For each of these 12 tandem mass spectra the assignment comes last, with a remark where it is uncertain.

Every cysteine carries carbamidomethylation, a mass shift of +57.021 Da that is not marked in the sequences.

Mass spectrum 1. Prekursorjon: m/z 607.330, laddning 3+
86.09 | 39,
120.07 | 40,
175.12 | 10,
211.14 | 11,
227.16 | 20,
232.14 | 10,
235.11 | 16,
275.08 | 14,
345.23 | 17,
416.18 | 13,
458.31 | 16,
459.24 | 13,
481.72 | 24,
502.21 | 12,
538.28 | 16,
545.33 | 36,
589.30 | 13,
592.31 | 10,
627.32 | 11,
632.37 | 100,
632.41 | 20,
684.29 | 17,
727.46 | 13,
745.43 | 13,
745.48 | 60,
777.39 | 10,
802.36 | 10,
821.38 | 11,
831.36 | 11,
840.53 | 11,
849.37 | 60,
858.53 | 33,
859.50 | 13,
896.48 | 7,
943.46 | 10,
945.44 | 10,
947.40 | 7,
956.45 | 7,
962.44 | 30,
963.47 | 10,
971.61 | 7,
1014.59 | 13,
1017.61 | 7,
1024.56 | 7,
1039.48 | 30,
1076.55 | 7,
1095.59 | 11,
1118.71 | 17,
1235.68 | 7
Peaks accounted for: y1 (175.12), y2 (232.14), b2 (275.08), y3 (345.23), y4 (458.31), y5 (545.33), y6 (632.37), b7-18 (684.29), y8-18 (840.53), b8 (849.37), y8 (858.53), b9 (962.44), y9 (971.61), y10 (1118.71)
Putative IDs:
  NCSAAPTFLLLSSILGR: 99%

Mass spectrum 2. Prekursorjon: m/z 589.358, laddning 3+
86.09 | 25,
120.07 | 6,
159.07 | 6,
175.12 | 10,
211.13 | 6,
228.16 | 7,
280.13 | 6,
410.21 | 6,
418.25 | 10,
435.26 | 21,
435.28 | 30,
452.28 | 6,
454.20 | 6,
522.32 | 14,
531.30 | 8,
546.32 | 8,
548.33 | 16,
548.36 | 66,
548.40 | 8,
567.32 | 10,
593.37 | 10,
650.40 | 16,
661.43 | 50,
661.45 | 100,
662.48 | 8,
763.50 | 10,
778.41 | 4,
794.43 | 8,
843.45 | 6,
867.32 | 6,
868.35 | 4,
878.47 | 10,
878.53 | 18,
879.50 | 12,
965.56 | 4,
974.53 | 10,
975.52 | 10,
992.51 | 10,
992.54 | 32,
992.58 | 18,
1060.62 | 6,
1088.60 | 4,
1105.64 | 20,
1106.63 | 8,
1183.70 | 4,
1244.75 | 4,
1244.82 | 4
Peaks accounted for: y1 (175.12), y3-17 (418.25), y3 (435.28), y4 (548.36), internal-PIAGLD (567.32), b6 (593.37), b7 (650.40), y5 (661.43), b10-18 (974.53), b10-17 (975.52), b10 (992.54), b11-17 (1088.60), b11 (1105.64), y11 (1244.75)
Putative IDs:
  LPTPIAGLDNIILFLR: 99%

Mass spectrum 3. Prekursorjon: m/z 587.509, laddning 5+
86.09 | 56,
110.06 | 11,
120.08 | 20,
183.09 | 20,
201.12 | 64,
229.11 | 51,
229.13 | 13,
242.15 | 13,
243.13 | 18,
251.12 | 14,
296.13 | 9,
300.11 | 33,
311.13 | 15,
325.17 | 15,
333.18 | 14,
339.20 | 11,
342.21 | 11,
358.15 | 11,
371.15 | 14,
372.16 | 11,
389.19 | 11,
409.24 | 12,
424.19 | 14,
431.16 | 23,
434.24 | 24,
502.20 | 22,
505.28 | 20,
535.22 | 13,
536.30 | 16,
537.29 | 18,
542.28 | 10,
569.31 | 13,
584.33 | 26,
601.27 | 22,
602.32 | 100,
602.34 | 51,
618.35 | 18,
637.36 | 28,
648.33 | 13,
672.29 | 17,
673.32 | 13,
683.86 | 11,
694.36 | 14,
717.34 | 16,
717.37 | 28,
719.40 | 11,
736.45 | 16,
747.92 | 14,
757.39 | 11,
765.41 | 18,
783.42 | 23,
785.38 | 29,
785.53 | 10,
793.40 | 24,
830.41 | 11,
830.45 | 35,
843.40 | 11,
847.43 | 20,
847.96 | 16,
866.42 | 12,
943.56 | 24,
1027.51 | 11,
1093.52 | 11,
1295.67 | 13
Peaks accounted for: y2-17 (229.13), internal-AVA (242.15), internal-TGH (296.13), y3 (333.18), b3 (342.21), internal-PSDM (431.16), y4 (434.24), internal-PSDMA (502.20), y5 (505.28), y11^2 (569.31), y6-18 (584.33), y6 (602.32), y13^2 (648.33), y14^2 (683.86), y7 (717.34), y16^2 (783.42), y8 (830.45), b8 (843.40), y13 (1295.67)
Putative IDs:
  DLLPSDMAVALLEAQAGTGHIIDPATSAR: 90%

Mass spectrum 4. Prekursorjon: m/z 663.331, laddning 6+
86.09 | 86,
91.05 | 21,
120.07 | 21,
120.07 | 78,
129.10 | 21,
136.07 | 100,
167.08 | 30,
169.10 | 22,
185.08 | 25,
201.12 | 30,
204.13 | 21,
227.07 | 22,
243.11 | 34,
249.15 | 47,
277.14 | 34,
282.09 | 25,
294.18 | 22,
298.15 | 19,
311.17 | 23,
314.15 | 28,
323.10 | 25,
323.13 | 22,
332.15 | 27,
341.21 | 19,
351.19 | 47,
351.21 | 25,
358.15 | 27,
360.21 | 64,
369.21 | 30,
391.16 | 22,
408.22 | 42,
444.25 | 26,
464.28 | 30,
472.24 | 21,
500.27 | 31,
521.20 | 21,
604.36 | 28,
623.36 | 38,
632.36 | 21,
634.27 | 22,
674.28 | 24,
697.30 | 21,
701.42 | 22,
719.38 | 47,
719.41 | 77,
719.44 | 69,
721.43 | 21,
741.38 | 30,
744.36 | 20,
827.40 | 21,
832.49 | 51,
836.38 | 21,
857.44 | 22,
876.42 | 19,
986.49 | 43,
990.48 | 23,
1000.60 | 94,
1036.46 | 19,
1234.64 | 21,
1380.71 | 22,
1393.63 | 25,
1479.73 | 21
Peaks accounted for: L/I immonium (86.09), a2 (249.15), y2 (294.18), y3 (351.19), y7^2 (360.21), y4 (464.28), b5 (634.27), y7 (719.41), y8 (832.49)
Putative IDs:
  YLNQDYEALRNECLEAGTLFQDPSFPAIPSALGFK: 60%
  none of these: 40%

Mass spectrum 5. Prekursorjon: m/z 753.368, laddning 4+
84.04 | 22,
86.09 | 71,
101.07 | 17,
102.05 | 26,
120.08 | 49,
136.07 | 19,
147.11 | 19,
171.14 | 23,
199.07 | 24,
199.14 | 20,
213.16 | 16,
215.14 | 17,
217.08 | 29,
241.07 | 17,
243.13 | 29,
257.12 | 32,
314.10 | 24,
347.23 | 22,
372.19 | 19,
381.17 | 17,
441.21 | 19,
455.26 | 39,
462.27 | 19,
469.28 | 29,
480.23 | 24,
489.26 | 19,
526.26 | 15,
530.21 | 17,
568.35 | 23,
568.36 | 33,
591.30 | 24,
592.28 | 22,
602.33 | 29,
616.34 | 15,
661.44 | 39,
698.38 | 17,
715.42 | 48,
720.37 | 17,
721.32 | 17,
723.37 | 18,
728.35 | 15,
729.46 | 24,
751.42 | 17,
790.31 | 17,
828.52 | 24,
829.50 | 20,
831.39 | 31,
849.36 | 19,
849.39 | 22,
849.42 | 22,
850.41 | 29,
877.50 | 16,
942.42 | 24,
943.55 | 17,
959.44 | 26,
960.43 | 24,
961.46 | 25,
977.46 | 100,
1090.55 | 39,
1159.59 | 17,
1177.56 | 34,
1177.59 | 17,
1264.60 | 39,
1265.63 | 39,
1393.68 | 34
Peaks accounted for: Q immonium (101.07), y3 (347.23), b5 (455.26), b6 (568.35), y5 (591.30), b7-17 (698.38), b7 (715.42), y7 (849.39), y8-18 (959.44), y8-17 (960.43), y8 (977.46), b11 (1159.59), y10 (1177.56), y11 (1264.60)
Putative IDs:
  VVAGQIFLDSEESELESSIQEEEDSLK: 90%

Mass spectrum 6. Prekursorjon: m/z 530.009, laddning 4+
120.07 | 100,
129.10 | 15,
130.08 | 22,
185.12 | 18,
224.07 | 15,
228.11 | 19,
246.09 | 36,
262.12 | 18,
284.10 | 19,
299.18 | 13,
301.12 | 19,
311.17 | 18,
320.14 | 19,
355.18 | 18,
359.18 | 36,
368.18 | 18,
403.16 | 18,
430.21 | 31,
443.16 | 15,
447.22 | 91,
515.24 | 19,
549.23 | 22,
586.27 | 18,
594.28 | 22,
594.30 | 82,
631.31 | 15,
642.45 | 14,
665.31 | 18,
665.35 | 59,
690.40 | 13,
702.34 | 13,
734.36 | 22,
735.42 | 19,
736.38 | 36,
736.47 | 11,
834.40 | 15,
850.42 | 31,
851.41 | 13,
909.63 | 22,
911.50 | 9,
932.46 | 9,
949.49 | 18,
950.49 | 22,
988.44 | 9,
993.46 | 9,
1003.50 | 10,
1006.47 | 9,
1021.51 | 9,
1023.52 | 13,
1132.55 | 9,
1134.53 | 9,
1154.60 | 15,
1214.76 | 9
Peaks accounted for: b2 (246.09), internal-NLA (299.18), b3 (359.18), b4 (430.21), y4 (447.22), b6-18 (586.27), y5 (594.30), y7 (736.38), b8 (850.42), y9-17 (932.46), y9 (949.49), b10 (1021.51)
Putative IDs:
  MNLASSFVNGFVNAAFGQDK: 90%

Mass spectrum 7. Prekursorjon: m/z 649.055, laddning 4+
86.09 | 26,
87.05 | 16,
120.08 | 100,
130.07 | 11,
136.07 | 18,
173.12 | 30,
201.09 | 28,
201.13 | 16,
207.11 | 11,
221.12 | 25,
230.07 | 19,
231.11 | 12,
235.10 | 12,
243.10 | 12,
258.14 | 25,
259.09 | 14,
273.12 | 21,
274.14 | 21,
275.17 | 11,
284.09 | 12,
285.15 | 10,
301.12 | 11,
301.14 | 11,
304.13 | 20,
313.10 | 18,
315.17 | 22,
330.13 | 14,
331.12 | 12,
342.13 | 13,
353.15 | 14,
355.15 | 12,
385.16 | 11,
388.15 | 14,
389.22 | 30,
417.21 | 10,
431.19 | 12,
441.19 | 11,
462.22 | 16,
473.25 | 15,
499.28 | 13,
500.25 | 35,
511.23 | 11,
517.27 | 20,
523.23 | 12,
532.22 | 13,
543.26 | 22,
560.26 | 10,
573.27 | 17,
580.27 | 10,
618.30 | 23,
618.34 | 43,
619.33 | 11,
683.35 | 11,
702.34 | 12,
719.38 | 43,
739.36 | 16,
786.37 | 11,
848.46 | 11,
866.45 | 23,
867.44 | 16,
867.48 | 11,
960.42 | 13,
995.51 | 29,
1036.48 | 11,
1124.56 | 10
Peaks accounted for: b2 (201.13), y2-17 (258.14), y2 (275.17), b3 (315.17), y3 (389.22), y4-17 (500.25), y5 (618.34), y6-17 (702.34), y6 (719.38), y7 (866.45), y8 (995.51), b9 (1036.48)
Putative IDs:
  SLNWSSFVDNTFAEEFTTQNQK: 90%

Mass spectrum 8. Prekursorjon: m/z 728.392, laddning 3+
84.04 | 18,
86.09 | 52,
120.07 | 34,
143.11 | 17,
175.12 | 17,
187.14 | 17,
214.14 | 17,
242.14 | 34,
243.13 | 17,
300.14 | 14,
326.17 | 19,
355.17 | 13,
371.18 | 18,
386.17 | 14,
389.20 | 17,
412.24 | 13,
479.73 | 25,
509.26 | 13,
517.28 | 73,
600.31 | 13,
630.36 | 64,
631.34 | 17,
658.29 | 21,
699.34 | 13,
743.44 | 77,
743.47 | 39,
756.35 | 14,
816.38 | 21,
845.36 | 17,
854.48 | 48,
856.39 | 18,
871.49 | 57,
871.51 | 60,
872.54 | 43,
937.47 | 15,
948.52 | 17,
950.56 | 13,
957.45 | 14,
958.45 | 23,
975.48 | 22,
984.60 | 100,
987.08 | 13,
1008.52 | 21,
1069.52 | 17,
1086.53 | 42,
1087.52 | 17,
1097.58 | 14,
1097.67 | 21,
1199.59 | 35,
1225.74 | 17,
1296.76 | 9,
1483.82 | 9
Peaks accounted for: y1 (175.12), b3-18 (326.17), internal-DAAQ (386.17), y4 (517.28), y5 (630.36), y6 (743.44), b7 (816.38), y7-17 (854.48), y7 (871.49), b9 (958.45), y8 (984.60), y9 (1097.67), b11 (1199.59), y10 (1225.74), y11 (1296.76)
Putative IDs:
  LETLDEDAAQLLQLLQVDR: 99%

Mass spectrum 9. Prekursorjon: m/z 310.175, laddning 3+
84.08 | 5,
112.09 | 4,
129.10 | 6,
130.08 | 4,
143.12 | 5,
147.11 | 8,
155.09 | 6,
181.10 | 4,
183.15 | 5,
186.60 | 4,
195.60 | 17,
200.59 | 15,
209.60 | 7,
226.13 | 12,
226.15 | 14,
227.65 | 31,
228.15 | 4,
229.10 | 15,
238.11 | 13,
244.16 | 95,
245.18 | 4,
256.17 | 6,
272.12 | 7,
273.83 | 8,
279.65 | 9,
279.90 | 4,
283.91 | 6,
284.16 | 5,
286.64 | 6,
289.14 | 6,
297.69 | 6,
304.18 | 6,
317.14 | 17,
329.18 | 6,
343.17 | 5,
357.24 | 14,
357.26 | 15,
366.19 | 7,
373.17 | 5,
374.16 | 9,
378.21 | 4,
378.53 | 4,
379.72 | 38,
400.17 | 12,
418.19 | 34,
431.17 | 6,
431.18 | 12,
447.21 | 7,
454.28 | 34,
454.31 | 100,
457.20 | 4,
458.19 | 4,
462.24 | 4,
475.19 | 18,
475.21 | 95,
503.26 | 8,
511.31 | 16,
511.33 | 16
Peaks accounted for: K-17 immonium (84.08), R-17 immonium (112.09), y1-17 (130.08), y1 (147.11), b3-18^2 (200.59), b3^2 (209.60), y4^2 (227.65), b4-18^2 (229.10), b4^2 (238.11), y2 (244.16), y5^2 (256.17), b5^2 (286.64), a2 (289.14), b2 (317.14), b6^2 (343.17), b3-18 (400.17), b3 (418.19), a4 (447.21), y4 (454.31), b4-18 (457.20), b4-17 (458.19), b4 (475.21)
Putative IDs:
  RCTGPLPK: 98%

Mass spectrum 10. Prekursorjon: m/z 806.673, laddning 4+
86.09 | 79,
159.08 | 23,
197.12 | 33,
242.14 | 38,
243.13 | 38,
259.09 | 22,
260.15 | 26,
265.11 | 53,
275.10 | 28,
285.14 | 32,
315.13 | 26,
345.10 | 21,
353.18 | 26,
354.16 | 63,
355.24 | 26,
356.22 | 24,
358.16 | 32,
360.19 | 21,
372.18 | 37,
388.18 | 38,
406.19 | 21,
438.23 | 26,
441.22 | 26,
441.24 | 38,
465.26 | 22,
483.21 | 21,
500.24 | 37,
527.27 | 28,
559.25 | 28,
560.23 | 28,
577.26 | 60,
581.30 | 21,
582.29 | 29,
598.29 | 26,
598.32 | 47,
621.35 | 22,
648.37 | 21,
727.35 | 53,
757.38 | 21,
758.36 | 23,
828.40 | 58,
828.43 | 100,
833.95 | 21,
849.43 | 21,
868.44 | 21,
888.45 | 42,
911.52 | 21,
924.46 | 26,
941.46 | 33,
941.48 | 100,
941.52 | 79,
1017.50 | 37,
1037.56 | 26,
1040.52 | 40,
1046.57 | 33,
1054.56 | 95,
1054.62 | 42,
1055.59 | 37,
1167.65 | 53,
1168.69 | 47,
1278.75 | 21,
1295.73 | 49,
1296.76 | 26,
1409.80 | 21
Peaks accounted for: b2-18 (275.10), internal-LQI (355.24), internal-IEI (356.22), internal-EID (358.16), internal-LEE (372.18), b3-18 (388.18), y7-17^2 (406.19), y4 (527.27), b5-18 (559.25), b5-17 (560.23), b5 (577.26), y5 (598.29), y6 (727.35), y7 (828.40), y14^2 (833.95), b8 (888.45), y8-17 (924.46), y8 (941.48), b9 (1017.50), y9 (1054.56), y10 (1167.65)
Putative IDs:
  EYLGNPTIEIDAQLEELQILLTEATNHR: 90%

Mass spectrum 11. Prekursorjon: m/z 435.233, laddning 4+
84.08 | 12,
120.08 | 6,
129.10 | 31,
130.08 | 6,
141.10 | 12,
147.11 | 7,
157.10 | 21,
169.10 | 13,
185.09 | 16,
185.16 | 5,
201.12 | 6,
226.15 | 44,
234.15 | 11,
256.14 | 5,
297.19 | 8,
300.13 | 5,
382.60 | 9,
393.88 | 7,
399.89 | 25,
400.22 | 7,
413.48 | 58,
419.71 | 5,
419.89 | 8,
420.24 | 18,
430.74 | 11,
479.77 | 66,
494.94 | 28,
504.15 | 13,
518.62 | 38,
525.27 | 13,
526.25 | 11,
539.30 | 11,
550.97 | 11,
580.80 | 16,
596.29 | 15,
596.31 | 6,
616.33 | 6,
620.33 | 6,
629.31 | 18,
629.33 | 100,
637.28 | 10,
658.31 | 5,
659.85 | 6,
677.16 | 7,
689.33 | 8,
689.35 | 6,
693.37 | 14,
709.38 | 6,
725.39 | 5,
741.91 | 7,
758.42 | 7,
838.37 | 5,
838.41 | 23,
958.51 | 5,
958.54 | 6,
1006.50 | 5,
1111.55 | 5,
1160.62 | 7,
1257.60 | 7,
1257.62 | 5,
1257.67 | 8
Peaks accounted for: K-17 immonium (84.08), y1-17 (130.08), internal-PA-28 (141.10), y1 (147.11), a2 (157.10), internal-PA (169.10), b2 (185.09), y2 (234.15), b3 (256.14), y16^4 (413.48), y12^3 (419.89), y4 (420.24), parent-18^4 (430.74), y9^2 (479.77), y14^3 (494.94), y15^3 (518.62), internal-PKPSD (525.27), y16^3 (550.97), y11^2 (580.80), y12-18^2 (620.33), y12^2 (629.33), b13^2 (659.85), y7 (689.35), y13^2 (693.37), b14^2 (709.38), y14^2 (741.91), y9 (958.54), y11 (1160.62), y12 (1257.67)
Putative IDs:
  SPAPKPSDLRPGDVSSK: 99%

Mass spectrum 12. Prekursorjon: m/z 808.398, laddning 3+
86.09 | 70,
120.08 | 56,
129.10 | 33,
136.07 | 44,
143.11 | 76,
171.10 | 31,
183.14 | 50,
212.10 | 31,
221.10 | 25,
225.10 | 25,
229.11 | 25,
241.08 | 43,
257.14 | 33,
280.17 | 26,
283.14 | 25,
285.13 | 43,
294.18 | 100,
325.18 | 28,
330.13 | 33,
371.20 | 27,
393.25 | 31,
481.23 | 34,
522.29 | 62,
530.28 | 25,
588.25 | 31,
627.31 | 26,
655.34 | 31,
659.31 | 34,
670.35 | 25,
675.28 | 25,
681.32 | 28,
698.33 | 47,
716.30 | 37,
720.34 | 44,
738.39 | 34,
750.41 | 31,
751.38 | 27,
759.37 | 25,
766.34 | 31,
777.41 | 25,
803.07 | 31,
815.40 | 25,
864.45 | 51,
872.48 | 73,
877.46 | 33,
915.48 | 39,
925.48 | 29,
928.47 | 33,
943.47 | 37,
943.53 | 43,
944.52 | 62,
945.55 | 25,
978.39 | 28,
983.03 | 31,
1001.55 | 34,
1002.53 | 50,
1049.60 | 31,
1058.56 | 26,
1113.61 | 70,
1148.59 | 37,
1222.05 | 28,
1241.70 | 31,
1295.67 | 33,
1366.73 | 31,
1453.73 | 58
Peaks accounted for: F immonium (120.08), b2-17 (241.08), y2 (294.18), y4 (522.29), y6 (750.41), b7-18 (766.34), y7 (864.45), y9 (1148.59), y10 (1295.67), y12 (1453.73)
Putative IDs:
  QEDSPINSVSAFFHNLDIDFK: 90%

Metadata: Species sampled: Homo sapiens. Peptides were identified with three search engines combined by a search-engine-independent score at 1% false discovery rate. Runs appear to be repeated analyses of one cell line without experimental groups. Fibroblast protein digest analysed without prefractionation on a 2 m monolithic silica C18 capillary column, TripleTOF 5600; searched with ProteinPilot, X!Tandem and Comet against UniProt/Swiss-Prot human, 1% FDR by target-decoy. The protease used was trypsin. Run on TripleTOF 5600.